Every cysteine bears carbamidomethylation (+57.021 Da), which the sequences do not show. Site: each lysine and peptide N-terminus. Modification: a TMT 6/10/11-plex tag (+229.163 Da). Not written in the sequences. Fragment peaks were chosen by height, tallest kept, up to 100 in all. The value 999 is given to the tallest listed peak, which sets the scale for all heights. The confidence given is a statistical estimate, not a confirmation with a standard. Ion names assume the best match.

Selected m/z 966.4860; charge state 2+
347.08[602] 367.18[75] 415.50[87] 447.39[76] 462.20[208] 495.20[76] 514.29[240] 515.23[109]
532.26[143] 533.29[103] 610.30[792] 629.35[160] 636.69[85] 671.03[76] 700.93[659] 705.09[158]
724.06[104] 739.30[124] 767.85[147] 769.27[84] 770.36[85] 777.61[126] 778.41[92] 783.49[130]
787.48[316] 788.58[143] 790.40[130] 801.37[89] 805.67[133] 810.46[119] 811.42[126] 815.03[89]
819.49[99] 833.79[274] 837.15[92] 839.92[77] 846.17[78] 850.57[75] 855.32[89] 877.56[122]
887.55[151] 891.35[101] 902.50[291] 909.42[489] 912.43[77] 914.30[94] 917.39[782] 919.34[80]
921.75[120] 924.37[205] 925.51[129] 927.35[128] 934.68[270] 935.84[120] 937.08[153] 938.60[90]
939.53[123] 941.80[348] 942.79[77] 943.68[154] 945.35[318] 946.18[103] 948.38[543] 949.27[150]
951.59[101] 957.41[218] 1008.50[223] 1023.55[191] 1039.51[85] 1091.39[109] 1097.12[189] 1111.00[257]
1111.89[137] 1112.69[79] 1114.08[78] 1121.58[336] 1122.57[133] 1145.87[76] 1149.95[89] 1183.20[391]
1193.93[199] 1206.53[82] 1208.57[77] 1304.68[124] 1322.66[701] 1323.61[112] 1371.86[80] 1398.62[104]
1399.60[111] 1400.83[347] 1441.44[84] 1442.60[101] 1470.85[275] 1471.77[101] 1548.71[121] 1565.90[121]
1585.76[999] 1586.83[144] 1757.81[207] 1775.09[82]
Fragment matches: 347.08 = y3 +GDR; 462.20 = y4 +N(+0.98); 811.42 = y7 +SYV; 924.37 = y8 +L; 1023.55 = y9 +V; 1122.57 = y10 +V; 1322.66 = y12 +EA; 783.49 = y14^2+ +QD; 367.18 = b1 +H; 495.20 = b2 +Q; 610.30 = b3 +D; 739.30 = b4 +E; 810.46 = b5 +A; 909.42 = b6 +V; 1008.50 = b7 +V; 1121.58 = b8 +L; 1208.57 = b9 +S; 1371.86 = b10 +Y; 1470.85 = b11 +V; 1585.76 = b12 +N(+0.98); 1757.81 = b14 +GD; 1548.71 = y14-NH3; 891.35 = b6-H2O; 957.41 = prec-H2O^2+; 925.51 = y8 isotope; 1323.61 = y12 isotope; 1471.77 = b11 isotope; 1586.83 = b12 isotope
Proposed peptide: HQDEAVVLSYVN(+0.98)GDR
Est. probability: 0.98
PTMs: deamidation on N12
Chemical formula: C80[13C]4H131N22[15N]O29
Monoisotopic mass: 1930.9588 Da
Precursor error: -0.7 ppm
Backbone bonds with an ion: 13 of 14
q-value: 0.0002
Neutral mass: 1930.957 Da

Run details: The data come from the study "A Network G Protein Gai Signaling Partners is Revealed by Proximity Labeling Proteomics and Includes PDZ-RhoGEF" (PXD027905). The sample originates from Homo sapiens. The enzyme used for digestion was trypsin. Recorded with CID fragmentation (instrument: Orbitrap Fusion). Fragment m/z values are accurate only to about 0.5.